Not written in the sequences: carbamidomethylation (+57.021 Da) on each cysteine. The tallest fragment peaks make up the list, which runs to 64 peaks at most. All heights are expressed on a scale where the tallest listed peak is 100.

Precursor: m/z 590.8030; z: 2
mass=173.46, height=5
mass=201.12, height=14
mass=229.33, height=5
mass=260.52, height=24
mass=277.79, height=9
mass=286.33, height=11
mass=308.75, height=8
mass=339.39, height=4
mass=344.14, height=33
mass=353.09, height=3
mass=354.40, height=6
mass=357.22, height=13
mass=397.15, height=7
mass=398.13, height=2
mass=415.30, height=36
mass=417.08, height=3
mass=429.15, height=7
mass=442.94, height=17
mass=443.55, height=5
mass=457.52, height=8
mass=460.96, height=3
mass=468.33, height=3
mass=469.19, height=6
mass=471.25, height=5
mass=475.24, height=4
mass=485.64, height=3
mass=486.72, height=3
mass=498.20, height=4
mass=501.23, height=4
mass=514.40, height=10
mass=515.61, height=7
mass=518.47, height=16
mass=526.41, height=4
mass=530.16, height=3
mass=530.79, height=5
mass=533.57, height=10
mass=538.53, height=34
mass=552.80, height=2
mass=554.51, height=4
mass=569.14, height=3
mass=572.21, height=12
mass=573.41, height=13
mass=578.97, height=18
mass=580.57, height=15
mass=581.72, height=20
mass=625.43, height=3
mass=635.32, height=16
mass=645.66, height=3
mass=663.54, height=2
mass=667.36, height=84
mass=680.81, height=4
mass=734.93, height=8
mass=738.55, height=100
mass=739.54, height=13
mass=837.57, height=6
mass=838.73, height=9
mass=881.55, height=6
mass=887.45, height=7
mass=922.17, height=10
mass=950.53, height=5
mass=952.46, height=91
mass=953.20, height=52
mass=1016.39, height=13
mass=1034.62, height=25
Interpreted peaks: 201.12 a2, 229.33 b2, 260.52 y2, 344.14 b3, 415.30 a4, 514.40 b5, 533.57 y9²⁺, 538.53 y4, 581.72 precursor-H2O²⁺, 625.43 b6-H2O, 667.36 y5, 738.55 y6, 739.54 y6 iso1, 837.57 y7, 952.46 y8, 1034.62 b9
Peptide call: DIDVAEFMLK, probability 99%
Modifications: none; Chemical formula: C53H85N11O17S; Monoisotopic mass: 1179.5846 Da; Error: +5.8 ppm; Bond coverage: 8 of 9; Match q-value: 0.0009; Precursor neutral mass: 1179.591 Da

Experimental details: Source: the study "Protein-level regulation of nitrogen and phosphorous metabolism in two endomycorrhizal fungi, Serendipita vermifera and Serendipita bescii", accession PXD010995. Taxon: Serendipita vermifera MAFF 305830. Conditions of this sample: method: 2D LC-MS/MS, LTQ Orbitrap. Proteolysis: trypsin. MS2 resolution: low (0.5 m/z tolerance).